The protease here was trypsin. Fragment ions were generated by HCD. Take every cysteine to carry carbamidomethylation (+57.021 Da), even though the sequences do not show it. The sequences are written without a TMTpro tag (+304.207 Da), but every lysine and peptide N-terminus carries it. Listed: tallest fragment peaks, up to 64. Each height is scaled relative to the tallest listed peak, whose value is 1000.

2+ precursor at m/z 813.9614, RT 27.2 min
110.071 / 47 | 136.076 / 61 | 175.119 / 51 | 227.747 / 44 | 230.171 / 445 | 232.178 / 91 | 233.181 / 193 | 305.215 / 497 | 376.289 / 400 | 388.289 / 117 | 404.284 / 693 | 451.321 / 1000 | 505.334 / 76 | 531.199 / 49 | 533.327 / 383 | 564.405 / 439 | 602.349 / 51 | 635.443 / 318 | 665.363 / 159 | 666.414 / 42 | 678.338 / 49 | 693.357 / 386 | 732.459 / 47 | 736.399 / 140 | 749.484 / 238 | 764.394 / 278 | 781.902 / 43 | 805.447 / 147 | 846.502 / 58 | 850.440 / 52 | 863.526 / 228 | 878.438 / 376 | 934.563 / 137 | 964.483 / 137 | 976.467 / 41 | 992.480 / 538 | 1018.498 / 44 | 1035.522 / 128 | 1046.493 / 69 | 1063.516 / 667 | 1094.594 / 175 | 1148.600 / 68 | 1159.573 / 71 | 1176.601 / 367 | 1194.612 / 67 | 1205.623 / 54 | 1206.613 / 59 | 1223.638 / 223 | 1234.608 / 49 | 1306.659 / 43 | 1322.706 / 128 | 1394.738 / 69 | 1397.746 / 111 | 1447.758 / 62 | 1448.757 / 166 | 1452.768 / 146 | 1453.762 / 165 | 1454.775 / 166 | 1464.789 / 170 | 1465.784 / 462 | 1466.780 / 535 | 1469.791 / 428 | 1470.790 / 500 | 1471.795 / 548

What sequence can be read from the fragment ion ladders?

The neutral mass of the precursor (m/z 813.9614, 2+) is 1625.908 Da.

y-ion series, C-terminus onward, starting at 19.018 (water plus a proton):
y1 451.321: +432.303 = K(+304.21)
y2 564.405: +113.084 = L/I
y3 635.443: +71.038 = A
y4 749.484: +114.041 = N
y5 863.526: +114.042 = N
y6 934.563: +71.037 = A
y7 1094.594: +160.031 = C(+57.02)
y8 1223.638: +129.044 = E
Subtracting the last y ion from MH+: 403.28 = V with the terminal +304.21

b series, reading in from the N-terminus, initial value a proton (1.007):
b1 404.284: +403.277 = V with the terminal +304.21
b2 533.327: +129.043 = E
b3 693.357: +160.030 = C(+57.02)
b4 764.394: +71.037 = A
b5 878.438: +114.044 = N
b6 992.480: +114.042 = N
b7 1063.516: +71.036 = A
b8 1176.601: +113.085 = L/I
Beyond the last b ion, up to the whole peptide (MH+, less water): 432.30 = K(+304.21)

Answer: the peptide is VECANNALK, with calculated mass 1625.906 Da. These steps cannot tell L from I.

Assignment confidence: confident
Assignments:
y(1)	451.321
y(2)	564.405
y(3)	635.443
y(4)	749.484
y(5)	863.526
y(6)	934.563
y(7)	1094.594
y(8)	1223.638
b(1)	404.284
b(2)	533.327
b(3)	693.357
b(4)	764.394
b(5)	878.438
b(6)	992.480
b(7)	1063.516
b(8)	1176.601
y(4)-17	732.459
y(5)-17	846.502
y(8)-18	1205.623
y(8)-17	1206.613
b(7)-17	1046.493
b(8)-17	1159.573
a(1)	376.289
a(2)	505.334
a(3)	665.363
a(4)	736.399
a(5)	850.440
a(6)	964.483
a(7)	1035.522
a(8)	1148.600
p-17^2	805.447
tag ion	305.215